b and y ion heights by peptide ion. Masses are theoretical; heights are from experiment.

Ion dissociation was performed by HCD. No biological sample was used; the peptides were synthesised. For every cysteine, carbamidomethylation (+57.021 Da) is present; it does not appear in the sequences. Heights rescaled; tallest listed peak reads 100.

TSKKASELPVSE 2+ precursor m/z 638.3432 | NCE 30
* {148.060, 14} (y(1))
* {189.087, 12} (b(2))
* {235.092, 100} (y(2))
* {317.182, 6} (b(3))
* {334.161, 3} (y(3))
* {423.240, 7} (b(8)²⁺)
* {431.214, 95} (y(4))
* {445.277, 5} (b(4))
* {471.766, 60} (b(9)²⁺)
* {516.314, 7} (b(5))
* {521.301, 74} (b(10)²⁺)
* {544.298, 15} (y(5))
* {564.817, 35} (b(11)²⁺)
* {603.346, 4} (b(6))
* {732.389, 13} (b(7))
* {845.473, 89} (b(8))
* {942.525, 5} (b(9))
* {959.504, 2} (y(9))
* {1041.594, 42} (b(10))
* {1087.599, 4} (y(10))
* {1128.626, 3} (b(11))

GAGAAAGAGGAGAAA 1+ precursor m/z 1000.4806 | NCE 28
* {186.087, 2} (b(3))
* {257.124, 16} (b(4))
* {328.162, 41} (b(5))
* {360.188, 6} (y(5))
* {399.199, 39} (b(6))
* {417.209, 9} (y(6))
* {456.220, 79} (b(7))
* {474.231, 45} (y(7))
* {527.257, 67} (b(8))
* {545.268, 30} (y(8))
* {584.279, 88} (b(9))
* {602.289, 61} (y(9))
* {641.300, 74} (b(10))
* {673.326, 49} (y(10))
* {712.337, 92} (b(11))
* {744.363, 19} (y(11))
* {769.359, 66} (b(12))
* {815.401, 5} (y(12))
* {840.396, 100} (b(13))
* {872.422, 14} (y(13))
* {911.433, 77} (b(14))

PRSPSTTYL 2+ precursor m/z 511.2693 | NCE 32
* {132.102, 30} (y(1))
* {254.161, 7} (b(2))
* {263.143, 4} (b(5)²⁺)
* {295.165, 47} (y(2))
* {341.193, 9} (b(3))
* {364.190, 4} (b(7)²⁺)
* {445.722, 2} (b(8)²⁺)
* {525.278, 11} (b(5))
* {626.326, 23} (b(6))
* {681.345, 2} (y(6))
* {727.373, 100} (b(7))
* {890.437, 40} (b(8))

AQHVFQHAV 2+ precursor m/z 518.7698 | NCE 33
* {118.086, 10} (y(1))
* {189.123, 20} (y(2))
* {200.103, 36} (b(2))
* {326.182, 77} (y(3))
* {337.162, 100} (b(3))
* {419.222, 70} (y(7)²⁺)
* {424.712, 66} (b(7)²⁺)
* {436.230, 45} (b(4))
* {454.241, 7} (y(4))
* {460.230, 20} (b(8)²⁺)
* {583.299, 40} (b(5))
* {601.309, 65} (y(5))
* {700.378, 37} (y(6))
* {711.357, 73} (b(6))
* {837.437, 49} (y(7))
* {848.416, 6} (b(7))

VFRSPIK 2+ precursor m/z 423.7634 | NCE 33
* {147.113, 95} (y(1))
* {245.642, 17} (b(4)²⁺)
* {247.144, 6} (b(2))
* {260.197, 5} (y(2))
* {294.169, 70} (b(5)²⁺)
* {350.711, 2} (b(6)²⁺)
* {357.250, 5} (y(3))
* {374.229, 8} (y(6)²⁺)
* {403.245, 26} (b(3))
* {444.282, 6} (y(4))
* {490.277, 69} (b(4))
* {587.330, 17} (b(5))
* {600.383, 26} (y(5))
* {700.414, 100} (b(6))
* {747.451, 62} (y(6))

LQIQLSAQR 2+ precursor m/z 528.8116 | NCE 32
* {175.119, 7} (y(1))
* {242.150, 100} (b(2))
* {303.178, 3} (y(2))
* {351.698, 1} (y(6)²⁺)
* {355.234, 11} (b(3))
* {374.215, 7} (y(3))
* {408.240, 2} (y(7)²⁺)
* {461.247, 33} (y(4))
* {472.270, 2} (y(8)²⁺)
* {483.293, 3} (b(4))
* {574.331, 41} (y(5))
* {702.389, 55} (y(6))
* {815.473, 99} (y(7))
* {943.532, 3} (y(8))

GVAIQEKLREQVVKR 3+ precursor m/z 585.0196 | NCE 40
* {157.097, 21} (b(2))
* {175.119, 100} (y(1))
* {228.134, 17} (b(3))
* {303.214, 7} (y(2))
* {402.282, 2} (y(3))
* {457.780, 2} (y(7)²⁺)
* {501.351, 2} (y(4))
* {514.322, 3} (y(8)²⁺)
* {578.370, 8} (y(9)²⁺)
* {629.409, 2} (y(5))
* {642.891, 11} (y(10)²⁺)
* {706.920, 26} (y(11)²⁺)
* {726.414, 2} (b(7))
* {758.452, 3} (y(6))
* {763.462, 8} (y(12)²⁺)
* {798.981, 19} (y(13)²⁺)